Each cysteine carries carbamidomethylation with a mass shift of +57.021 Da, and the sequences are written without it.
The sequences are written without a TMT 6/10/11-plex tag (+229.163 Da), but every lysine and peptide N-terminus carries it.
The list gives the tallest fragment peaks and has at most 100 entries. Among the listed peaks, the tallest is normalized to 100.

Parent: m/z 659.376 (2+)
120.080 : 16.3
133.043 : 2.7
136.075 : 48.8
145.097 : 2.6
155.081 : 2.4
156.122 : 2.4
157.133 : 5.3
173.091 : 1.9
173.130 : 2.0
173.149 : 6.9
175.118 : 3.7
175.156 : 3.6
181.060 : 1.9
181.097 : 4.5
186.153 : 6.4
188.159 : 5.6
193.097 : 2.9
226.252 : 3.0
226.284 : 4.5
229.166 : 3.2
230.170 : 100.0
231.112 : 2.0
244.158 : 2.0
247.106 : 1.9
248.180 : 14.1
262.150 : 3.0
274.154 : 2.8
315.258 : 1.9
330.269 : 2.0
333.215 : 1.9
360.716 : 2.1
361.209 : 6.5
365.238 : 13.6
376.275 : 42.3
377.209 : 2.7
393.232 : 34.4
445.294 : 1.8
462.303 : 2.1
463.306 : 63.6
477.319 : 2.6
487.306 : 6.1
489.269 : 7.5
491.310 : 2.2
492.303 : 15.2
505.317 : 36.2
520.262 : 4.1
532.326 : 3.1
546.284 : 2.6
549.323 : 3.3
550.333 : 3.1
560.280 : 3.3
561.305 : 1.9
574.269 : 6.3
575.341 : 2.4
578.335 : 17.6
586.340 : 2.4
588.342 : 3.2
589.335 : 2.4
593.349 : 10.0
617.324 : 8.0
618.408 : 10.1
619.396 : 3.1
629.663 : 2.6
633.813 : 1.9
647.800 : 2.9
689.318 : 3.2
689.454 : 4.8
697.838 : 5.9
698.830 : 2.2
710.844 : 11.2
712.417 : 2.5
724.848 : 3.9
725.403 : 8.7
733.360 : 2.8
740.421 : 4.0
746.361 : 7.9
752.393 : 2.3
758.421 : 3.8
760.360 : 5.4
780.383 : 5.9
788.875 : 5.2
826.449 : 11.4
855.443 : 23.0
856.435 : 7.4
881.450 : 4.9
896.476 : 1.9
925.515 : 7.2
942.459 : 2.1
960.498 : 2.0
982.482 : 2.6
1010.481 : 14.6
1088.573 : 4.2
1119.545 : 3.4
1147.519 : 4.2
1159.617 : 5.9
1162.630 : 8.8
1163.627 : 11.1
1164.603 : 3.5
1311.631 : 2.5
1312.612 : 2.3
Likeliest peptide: YVTFN[Deamidated]SK
Probability: 99%
Modifications: deamidation on N5
Elemental formula: C56[13C]8H98N10[15N]2O17
Calculated monoisotopic mass: 1316.7382 Da
Bond coverage: 6 of 6
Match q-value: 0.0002
Source protein: Sodium-coupled neutral amino acid symporter 1 (SLC38A1, Q9H2H9)
Protein positions: 268-274
Organism: Homo sapiens
Fragment annotation:
ion	m/z
y1	376.275
y2	463.306
y3	578.335
y4	725.403
y5	826.449
y6	925.515
b1	393.232
b2	492.303
b3	593.349
b4	740.421
b5	855.443
y2-H2O	445.294
y3-NH3	561.305
b3-H2O	575.341
a1	365.238
a4	712.417
imm F	120.080
imm Y	136.075
tag ion	230.170

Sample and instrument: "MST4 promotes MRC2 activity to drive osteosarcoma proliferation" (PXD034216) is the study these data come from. Sample: Homo sapiens. Sample details: strain: SaOS-2; material: osteosarcoma cells; tmt mix: MST4 overexpression and empty vector control, three replicates each. The peptides result from digestion with trypsin. Spectra were recorded on Orbitrap Fusion using HCD fragmentation.